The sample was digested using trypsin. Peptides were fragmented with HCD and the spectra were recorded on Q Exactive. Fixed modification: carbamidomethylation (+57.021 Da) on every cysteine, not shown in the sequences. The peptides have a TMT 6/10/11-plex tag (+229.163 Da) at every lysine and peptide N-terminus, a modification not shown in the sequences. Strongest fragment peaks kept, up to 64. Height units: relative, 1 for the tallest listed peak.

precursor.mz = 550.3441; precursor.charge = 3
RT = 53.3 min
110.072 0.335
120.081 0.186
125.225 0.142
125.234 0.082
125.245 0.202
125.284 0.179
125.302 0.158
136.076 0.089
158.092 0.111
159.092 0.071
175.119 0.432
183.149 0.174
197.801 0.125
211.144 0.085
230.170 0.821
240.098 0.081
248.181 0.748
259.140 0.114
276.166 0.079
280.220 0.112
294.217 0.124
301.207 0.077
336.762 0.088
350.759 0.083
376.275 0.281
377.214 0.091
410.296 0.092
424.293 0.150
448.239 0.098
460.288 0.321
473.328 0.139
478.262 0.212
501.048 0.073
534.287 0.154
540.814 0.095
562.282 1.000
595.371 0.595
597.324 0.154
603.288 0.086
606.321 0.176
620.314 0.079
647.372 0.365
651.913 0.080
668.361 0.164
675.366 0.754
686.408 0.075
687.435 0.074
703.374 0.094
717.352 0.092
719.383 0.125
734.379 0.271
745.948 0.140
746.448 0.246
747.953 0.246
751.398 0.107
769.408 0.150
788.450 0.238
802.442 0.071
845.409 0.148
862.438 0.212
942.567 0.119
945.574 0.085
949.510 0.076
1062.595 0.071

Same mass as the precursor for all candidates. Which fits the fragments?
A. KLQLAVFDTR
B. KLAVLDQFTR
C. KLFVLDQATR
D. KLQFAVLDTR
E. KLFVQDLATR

The answer is E.

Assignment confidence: 99%
Fragment matches: imm(F) = 120.081, y1-NH3 = 158.092, y1 = 175.119, cleaved tag = 230.170, y2-NH3 = 259.140, y2 = 276.166, b1^2+ = 294.217, b2^2+ = 350.759, b3^2+ = 424.293, y4 = 460.288, b6^2+ = 595.371, b7^2+ = 651.913, b8^2+ = 687.435, y6 = 703.374, y7 = 802.442, y8 = 949.510, y9 = 1062.595